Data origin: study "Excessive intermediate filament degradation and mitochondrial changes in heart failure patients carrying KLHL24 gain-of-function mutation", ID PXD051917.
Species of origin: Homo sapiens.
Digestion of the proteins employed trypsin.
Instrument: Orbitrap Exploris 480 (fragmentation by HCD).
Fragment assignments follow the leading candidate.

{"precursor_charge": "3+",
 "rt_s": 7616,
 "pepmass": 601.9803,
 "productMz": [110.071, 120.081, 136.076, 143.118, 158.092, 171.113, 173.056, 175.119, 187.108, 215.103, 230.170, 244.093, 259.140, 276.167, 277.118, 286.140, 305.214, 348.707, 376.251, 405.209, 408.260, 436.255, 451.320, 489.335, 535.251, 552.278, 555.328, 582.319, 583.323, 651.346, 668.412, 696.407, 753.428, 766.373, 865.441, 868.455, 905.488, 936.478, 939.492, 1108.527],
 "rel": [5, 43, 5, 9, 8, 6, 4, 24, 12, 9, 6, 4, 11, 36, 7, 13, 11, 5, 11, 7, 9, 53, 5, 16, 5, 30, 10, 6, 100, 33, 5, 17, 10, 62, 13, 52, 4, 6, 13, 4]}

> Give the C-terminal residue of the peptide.
R, that is, arginine.

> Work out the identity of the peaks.
120.081 = imm F, 143.118 = internal LG-28, 158.092 = y1-17, 171.113 = internal LG, 173.056 = internal GD, 175.119 = y1, 187.108 = internal VD-28, 215.103 = internal VD, 244.093 = internal GDA, 259.140 = y2-17, 276.167 = y2, 277.118 = internal FE, 286.140 = internal LGD, 305.214 = cleaved tag, 405.209 = y3, 408.260 = a1, 436.255 = b1, 535.251 = y4-17, 552.278 = y4, 555.328 = a2, 583.323 = b2, 651.346 = y5, 668.412 = a3, 696.407 = b3, 753.428 = b4, 766.373 = y6, 865.441 = y7, 868.455 = b5, 936.478 = y8, 939.492 = b6, 1108.527 = y10

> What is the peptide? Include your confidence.
1. [TMTpro]-MFLGDAVDVFETR: confident, 99%

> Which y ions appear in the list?
y1, y2, y3, y4, y5, y6, y7, y8 and y10.

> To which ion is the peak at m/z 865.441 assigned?
m/z 865.441 represents y7, namely the last 7 residues (VDVFETR), charge 1+.

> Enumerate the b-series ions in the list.
b1, b2, b3, b4, b5 and b6.

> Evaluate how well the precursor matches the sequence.
Theoretical m/z 601.9805; mass error -0.4 ppm.